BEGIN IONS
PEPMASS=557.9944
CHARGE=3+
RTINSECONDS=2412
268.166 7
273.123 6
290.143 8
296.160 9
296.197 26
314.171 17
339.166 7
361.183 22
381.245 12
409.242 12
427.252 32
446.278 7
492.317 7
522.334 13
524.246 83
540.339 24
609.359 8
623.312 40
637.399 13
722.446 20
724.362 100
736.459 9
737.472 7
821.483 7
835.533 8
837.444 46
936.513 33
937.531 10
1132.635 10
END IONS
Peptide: EALIIPVVITVYADR
Confidence: near certain, 99%
Chemical formula: C78H130N18O22 | Mass error: +0.4 ppm | Share of listed intensity explained: 83% | Bond coverage: 10 of 14 | Neutral mass: 1670.961 Da | Order not fixed by the main ion series: E1-L3, P6-V7, D14-R15
Assigned peaks:
* 273.123 = y2-NH3
* 290.143 = y2
* 296.160 = b3-H2O
* 296.197 = internal PVV
* 314.171 = b3
* 361.183 = y3
* 409.242 = b4-H2O
* 427.252 = b4
* 522.334 = b5-H2O
* 524.246 = y4
* 540.339 = b5
* 623.312 = y5
* 724.362 = y6
* 736.459 = b7
* 835.533 = b8
* 837.444 = y7
* 936.513 = y8
* 1132.635 = y10

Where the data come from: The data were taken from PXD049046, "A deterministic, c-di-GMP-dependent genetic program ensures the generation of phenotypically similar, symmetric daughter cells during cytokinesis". The sample is from Myxococcus xanthus. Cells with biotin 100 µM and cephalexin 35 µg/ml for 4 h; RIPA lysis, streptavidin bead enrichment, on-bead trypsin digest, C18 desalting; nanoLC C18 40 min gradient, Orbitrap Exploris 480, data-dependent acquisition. The sample: material: cells; treatment: biotin 100 µM and cephalexin 35 µg/ml; time: 4 h; medium: 1% CTT liquid medium; extract: streptavidin enrichment of biotinylated proteins, on-bead tryptic digest. Digest: trypsin. Fragmentation by HCD; spectra measured on Orbitrap Exploris 480.